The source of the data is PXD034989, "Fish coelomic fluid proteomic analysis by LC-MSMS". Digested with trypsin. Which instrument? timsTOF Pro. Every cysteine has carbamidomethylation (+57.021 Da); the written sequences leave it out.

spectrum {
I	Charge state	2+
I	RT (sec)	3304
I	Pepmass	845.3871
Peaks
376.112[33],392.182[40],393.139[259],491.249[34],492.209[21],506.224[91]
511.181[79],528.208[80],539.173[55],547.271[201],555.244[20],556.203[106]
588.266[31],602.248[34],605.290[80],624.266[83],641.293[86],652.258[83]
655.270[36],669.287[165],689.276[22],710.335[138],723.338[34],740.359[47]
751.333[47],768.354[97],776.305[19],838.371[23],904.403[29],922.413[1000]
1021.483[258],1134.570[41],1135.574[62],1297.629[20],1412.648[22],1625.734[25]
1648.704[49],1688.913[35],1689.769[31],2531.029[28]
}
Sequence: YNDYLVPDYPESSK
P(correct): 99%
Calculated mass: 1688.7570 Da | Mass error: +1.6 ppm
Fragment matches:
376.112 b3-NH3
392.182 int. DYL
393.139 b3
491.249 int. DYLV
506.224 int. NDYL
528.208 a4
539.173 b4-NH3
547.271 y5
556.203 b4
602.248 int. PDYPE
641.293 a5
652.258 b5-NH3
669.287 b5
689.276 int. PDYPES
710.335 y6
740.359 a6
751.333 b6-NH3
768.354 b6
904.403 y8-H2O
922.413 y8
1021.483 y9
1134.570 y10
1297.629 y11
1412.648 y12
1689.769 precursor